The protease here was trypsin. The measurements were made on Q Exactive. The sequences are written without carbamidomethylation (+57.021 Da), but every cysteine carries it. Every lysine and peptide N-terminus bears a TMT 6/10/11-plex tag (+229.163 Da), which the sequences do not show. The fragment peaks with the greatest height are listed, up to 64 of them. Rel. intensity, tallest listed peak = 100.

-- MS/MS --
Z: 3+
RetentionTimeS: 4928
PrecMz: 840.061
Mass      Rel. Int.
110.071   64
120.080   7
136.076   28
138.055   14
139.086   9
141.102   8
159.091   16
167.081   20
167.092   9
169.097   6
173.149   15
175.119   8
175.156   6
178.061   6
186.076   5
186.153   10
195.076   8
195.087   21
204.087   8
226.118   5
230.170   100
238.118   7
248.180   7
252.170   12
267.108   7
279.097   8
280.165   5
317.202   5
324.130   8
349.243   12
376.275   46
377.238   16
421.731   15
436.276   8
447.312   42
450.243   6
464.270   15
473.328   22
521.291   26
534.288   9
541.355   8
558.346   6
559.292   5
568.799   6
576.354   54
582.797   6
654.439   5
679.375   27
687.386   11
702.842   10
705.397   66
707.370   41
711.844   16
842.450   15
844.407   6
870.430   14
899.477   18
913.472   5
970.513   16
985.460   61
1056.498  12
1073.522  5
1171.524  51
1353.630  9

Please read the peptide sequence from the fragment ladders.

The neutral mass is 2517.161 Da for the 3+ precursor at m/z 840.061.

The y ladder begins at 19.018 (water plus a proton) and is read from the C-terminus:
y1 376.275: +357.257 = K(+229.16)
y2 447.312: +71.037 = A
y3 576.354: +129.042 = E
y4 705.397: +129.043 = E
y5 842.450: +137.053 = H
y6 899.477: +57.027 = G
y7 970.513: +71.036 = A
Delta (MH+ - last y): 1547.66 = a gap, left open

b ladder from the N-terminus, baseline proton = 1.007:
b1 377.238: +376.231 = F with the terminal +229.16
b2 464.270: +87.032 = S
b3 521.291: +57.021 = G
b4 707.370: +186.079 = W
b5 870.430: +163.060 = Y
b6 985.460: +115.030 = D
b7 1056.498: +71.038 = A
b8 1171.524: +115.026 = D

The complement of y 970.513 lies 377.14 from b 1171.524: a gap, left open

Partial sequence: FSGWYDAD<377.14>AGHEEAK.

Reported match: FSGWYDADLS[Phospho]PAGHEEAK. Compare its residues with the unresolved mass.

- LS[Phospho]P: calculated 377.135, observed 377.14
Calculated mass 2517.162 Da; observed 2517.161 Da.

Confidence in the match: 99%
Marked peaks: H immonium = 110.07, F immonium = 120.08, Y immonium = 136.08, internal-PA-28 = 141.10, W immonium = 159.09, internal-GH-28 = 167.09, internal-PA = 169.10, internal-GH = 195.09, internal-PAG = 226.12, tag ion = 230.17, internal-HE = 267.11, internal-YD = 279.10, y3-17^2 = 280.17, internal-GHE = 324.13, a1 = 349.24, y1 = 376.28, b1 = 377.24, y5^2 = 421.73, a2 = 436.28, y2 = 447.31, y6^2 = 450.24, b2 = 464.27, b3 = 521.29, y8^2 = 534.29, y3-18 = 558.35, y9-98^2 = 568.80, y3 = 576.35, a4 = 679.38, y4-18 = 687.39, y4 = 705.40, b4 = 707.37, y5 = 842.45, b5 = 870.43, y6 = 899.48, y7 = 970.51, b6 = 985.46, b7 = 1056.50, b8 = 1171.52, b10-98 = 1353.63